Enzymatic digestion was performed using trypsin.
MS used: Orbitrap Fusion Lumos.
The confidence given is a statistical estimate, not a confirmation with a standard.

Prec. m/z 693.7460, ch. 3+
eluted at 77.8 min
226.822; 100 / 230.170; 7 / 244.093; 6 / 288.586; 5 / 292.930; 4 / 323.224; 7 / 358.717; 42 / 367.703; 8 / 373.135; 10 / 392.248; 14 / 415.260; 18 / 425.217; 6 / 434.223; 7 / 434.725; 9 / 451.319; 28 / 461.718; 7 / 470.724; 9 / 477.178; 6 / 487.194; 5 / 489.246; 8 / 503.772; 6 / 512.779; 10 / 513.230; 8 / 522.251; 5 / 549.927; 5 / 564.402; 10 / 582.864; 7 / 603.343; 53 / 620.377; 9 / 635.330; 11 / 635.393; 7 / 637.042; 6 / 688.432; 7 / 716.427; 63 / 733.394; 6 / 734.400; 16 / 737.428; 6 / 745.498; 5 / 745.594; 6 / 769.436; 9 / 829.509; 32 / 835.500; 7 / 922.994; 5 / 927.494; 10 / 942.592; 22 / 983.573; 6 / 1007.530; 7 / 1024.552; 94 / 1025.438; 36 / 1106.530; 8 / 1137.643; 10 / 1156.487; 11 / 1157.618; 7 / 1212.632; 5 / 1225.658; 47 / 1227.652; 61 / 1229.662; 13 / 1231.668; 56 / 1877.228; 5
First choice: (tmtpro)-SPNILLIPGTSSVAHLR, probability 99%
Chemical formula: C87[13C]7H160N24[15N]2O26
Theoretical neutral mass: 2078.2173 Da
Precursor error: -0.5 ppm
Share of listed intensity explained: 34%
Order not fixed by the main ion series: P2-N3, G9-T10, S11-R17
Peak assignments: 392.248 = b1, 503.772 = y10-H2O++, 512.779 = y10++, 603.343 = b3, 688.432 = a4, 716.427 = b4, 769.436 = y7, 829.509 = b5, 835.500 = y16-H2O++, 927.494 = y9, 942.592 = b6, 1007.530 = y10-NH3, 1024.552 = y10, 1137.643 = y11